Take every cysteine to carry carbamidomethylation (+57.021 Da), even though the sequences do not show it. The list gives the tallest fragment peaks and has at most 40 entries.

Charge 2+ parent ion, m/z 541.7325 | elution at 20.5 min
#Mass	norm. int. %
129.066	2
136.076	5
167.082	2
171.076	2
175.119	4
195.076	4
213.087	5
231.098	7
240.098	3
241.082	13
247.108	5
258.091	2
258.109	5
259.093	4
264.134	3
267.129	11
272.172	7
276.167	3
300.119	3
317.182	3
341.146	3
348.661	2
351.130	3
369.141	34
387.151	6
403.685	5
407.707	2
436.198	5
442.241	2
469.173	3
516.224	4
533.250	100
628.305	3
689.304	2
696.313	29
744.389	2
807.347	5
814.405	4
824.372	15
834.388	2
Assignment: EEQYPCTR
How sure: very high, 99%
Modifications: only the fixed ones | Formula: C44H67N13O17S | Monoisotopic mass: 1081.4499 Da | Matched intensity: 81% | Bonds covered: 6 of 7 | Protein match: Microfibrillar-associated protein 2 (MFAP2, P55001) | Species: Homo sapiens | Measured neutral mass: 1081.450 Da | Order not shown by the fragments: none
Fragment annotation: 136.076 = imm. Y | 175.119 = y1 | 231.098 = a2 | 240.098 = internal-EQ-H2O | 241.082 = b2-H2O | 258.091 = internal-PC | 258.109 = internal-EQ | 259.093 = b2 | 267.129 = y4^2 | 276.167 = y2 | 348.661 = y5^2 | 369.141 = b3-H2O | 387.151 = b3 | 403.685 = y6-H2O^2 | 436.198 = y3 | 516.224 = y4-NH3 | 533.250 = y4 | 696.313 = y5 | 807.347 = y6-NH3 | 824.372 = y6

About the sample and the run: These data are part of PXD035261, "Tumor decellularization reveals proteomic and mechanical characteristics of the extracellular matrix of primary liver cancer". The sample is from Homo sapiens. Proteins were proteolysed with trypsin. Fragmentation by HCD; spectra measured on Orbitrap Fusion Lumos.